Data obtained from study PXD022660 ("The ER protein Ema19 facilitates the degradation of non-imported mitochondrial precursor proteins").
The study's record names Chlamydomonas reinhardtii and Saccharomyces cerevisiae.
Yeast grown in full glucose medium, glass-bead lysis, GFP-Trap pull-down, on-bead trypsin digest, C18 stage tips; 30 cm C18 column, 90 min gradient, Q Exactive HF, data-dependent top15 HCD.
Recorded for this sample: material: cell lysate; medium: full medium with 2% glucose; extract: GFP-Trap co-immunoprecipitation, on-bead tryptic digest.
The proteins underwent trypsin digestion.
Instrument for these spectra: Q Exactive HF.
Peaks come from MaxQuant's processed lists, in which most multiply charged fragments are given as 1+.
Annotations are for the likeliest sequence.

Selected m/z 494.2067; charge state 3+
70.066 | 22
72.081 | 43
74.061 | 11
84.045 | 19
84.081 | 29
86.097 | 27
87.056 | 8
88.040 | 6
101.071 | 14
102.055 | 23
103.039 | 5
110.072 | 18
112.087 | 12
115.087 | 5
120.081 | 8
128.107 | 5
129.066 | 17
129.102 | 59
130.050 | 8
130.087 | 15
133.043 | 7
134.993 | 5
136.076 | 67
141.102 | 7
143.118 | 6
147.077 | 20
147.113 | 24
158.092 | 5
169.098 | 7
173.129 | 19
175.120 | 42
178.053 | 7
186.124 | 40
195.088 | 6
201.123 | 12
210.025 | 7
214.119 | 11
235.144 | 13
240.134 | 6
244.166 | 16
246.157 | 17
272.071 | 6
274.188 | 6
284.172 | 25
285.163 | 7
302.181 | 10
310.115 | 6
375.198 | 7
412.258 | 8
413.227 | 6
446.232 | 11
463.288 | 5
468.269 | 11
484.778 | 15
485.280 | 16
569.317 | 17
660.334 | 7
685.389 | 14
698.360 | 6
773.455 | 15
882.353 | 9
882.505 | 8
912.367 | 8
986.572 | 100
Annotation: 175.120 y1 | 274.188 y2 | 468.269 y4 | 569.317 y5 | 285.163 y5++ | 698.360 y6 | 158.092 y1-NH3 | 272.071 b2-NH3 | 101.071 a1 | 72.081 Imm-V | 74.061 Imm-T | 84.045 Imm-E-H2O | 87.056 Imm-N | 102.055 Imm-E | 110.072 Imm-H | 112.087 Imm-R-NH3 | 133.043 Imm-C(cam) | 136.076 Imm-Y
Proposed sequence: QC(cam)YNC(cam)GETGHVR
Conf.: 0.90
Formula: C58H89N21O21S2 | Calculated mass: 1479.5983 Da | Matched intensity: 32% | Bonds covered: 5 of 11 | Protein match: Zinc finger protein GIS2 (GIS2, P53849) | Taxon: Saccharomyces cerevisiae | Residues the ladder does not order: Q1-G6, G9-H10